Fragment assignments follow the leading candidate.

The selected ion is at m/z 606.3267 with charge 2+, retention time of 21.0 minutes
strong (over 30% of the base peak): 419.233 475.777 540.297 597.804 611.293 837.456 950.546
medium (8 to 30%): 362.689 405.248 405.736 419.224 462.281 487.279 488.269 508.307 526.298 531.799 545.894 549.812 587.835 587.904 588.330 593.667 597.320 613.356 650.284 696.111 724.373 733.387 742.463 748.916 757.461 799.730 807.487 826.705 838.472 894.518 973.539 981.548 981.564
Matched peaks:
* 362.689 = b6++
* 419.233 = b7++
* 475.777 = b8++
* 488.269 = y4
* 540.297 = b9++
* 597.320 = parent-H2O++
* 597.804 = parent-NH3++
* 611.293 = b5
* 724.373 = b6
* 757.461 = y6
* 837.456 = b7
* 894.518 = y7
* 950.546 = b8
* 981.548 = y8
Peptide call: (+42.01)-TSSHRLLLEN
Probability: 99%
PTMs: acetylation on the N-terminus
Formula: C51H86N16O18
Monoisotopic mass: 1210.6306 Da
Explained intensity: 60%
Cleavages seen: 8 of 9
Protein: Probable imidazolonepropionase (Amdhd1, Q9DBA8)
Residues: 2-11
Protein's organism: Mus musculus
Measured neutral mass: 1210.639 Da
Order taken from the database: T1-S2

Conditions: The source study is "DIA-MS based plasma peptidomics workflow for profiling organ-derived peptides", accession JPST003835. Source species: Mus musculus. Recorded for this sample: material: liver; extract: endogenous peptide extract. No protease step here; the peptides were measured undigested. Data acquired on timsTOF HT.